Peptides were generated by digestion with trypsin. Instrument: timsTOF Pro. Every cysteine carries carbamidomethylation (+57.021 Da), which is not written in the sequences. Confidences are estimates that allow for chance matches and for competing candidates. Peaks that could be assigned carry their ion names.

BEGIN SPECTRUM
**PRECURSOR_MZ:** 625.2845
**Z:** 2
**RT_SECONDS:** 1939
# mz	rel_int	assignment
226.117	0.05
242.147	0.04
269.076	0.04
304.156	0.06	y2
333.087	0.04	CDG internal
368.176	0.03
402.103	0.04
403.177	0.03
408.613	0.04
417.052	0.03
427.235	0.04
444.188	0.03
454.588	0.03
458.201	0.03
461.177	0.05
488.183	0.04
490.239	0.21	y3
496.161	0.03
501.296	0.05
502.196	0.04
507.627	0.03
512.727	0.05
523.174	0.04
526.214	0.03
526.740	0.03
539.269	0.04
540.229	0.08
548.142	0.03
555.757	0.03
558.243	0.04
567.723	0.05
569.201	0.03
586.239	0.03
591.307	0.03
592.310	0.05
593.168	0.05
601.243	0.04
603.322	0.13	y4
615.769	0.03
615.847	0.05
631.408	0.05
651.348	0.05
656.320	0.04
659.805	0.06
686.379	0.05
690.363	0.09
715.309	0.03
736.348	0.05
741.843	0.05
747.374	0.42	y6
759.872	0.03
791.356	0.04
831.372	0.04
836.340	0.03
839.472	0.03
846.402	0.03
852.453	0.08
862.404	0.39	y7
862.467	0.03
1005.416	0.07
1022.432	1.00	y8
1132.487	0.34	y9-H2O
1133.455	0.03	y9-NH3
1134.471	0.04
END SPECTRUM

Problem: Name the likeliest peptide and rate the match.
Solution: VQCDGSIWER
ID confidence: 99%

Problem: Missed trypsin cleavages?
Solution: It has none.